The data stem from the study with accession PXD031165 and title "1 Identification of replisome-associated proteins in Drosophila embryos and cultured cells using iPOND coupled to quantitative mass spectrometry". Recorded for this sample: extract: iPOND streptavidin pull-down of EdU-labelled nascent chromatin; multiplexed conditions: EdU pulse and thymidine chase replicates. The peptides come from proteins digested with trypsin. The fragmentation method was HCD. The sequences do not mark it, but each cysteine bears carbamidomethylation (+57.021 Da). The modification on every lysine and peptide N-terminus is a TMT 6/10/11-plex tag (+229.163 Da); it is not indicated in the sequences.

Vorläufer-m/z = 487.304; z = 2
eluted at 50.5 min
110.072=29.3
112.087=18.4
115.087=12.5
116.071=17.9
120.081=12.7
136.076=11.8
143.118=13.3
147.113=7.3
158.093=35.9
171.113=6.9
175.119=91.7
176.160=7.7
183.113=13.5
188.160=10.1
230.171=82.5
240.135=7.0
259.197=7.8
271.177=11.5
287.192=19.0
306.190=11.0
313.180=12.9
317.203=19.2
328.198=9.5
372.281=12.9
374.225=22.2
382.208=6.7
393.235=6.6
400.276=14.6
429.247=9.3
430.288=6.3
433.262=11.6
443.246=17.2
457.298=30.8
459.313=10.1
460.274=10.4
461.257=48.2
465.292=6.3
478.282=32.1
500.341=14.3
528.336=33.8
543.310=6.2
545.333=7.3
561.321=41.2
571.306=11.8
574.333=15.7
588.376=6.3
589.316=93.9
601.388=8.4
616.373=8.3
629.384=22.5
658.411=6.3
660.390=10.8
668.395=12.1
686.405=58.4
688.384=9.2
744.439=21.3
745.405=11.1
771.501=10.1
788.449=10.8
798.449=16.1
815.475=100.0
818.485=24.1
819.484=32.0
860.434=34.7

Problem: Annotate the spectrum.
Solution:
- 175.119: y1
- 574.333: y6
- 287.192: b1
- 400.276: b2
- 457.298: b3
- 528.336: b4
- 629.384: b5
- 686.405: b6
- 158.093: y1-NH3
- 271.177: y2-NH3
- 328.198: y3-NH3
- 429.247: y4-NH3
- 668.395: b6-H2O
- 259.197: a1
- 372.281: a2
- 500.341: a4
- 601.388: a5
- 658.411: a6
- 112.087: immonium R-NH3
- 230.171: whole tag

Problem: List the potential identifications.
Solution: GIGATGLR [near certain]

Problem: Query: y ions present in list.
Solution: y1 and y6.

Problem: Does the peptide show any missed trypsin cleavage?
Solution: No, none.

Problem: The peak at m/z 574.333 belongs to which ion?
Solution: m/z 574.333: y6, the last 6 residues (GATGLR), charge 1+.

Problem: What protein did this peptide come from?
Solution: Mitochondrial glutamate carrier 2 (GC1, Q9VGF7), residues 188 to 195.